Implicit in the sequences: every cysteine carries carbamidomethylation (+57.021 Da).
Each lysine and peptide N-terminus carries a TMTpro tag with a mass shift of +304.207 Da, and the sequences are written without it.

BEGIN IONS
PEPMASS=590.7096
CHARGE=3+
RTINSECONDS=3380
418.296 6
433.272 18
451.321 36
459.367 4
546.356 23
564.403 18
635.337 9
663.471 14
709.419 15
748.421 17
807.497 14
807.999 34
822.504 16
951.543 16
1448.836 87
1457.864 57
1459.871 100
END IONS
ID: QLYLERVLK (0.99)
Mods: only the fixed ones
Calculated monoisotopic mass: 1769.1060 Da
Mass error: +0.5 ppm
Share of listed intensity explained: 32%
Source protein: Actin-related protein 2 (ACTR2, P61160)
Residues: 323-331
Species: Homo sapiens
Precursor neutral mass: 1769.107 Da
Residues the ladder does not order: none
Ions assigned: b1 433.27, y1 451.32, b2 546.36, y2 564.40, y3 663.47, b3 709.42, b4 822.50, b5 951.54

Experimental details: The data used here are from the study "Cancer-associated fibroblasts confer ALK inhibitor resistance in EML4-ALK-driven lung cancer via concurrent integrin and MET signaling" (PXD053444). The sample derives from Homo sapiens. Conditions of this sample: run type: fraction series; extract: whole proteome (no phospho-enrichment); tmt channels: vehicle (DMSO) or ALK inhibitor (AL1), monoculture or coculture with fibroblasts, 4 replicates each; fraction: 24. Digestion protease: trypsin. Analysis was carried out on Q Exactive.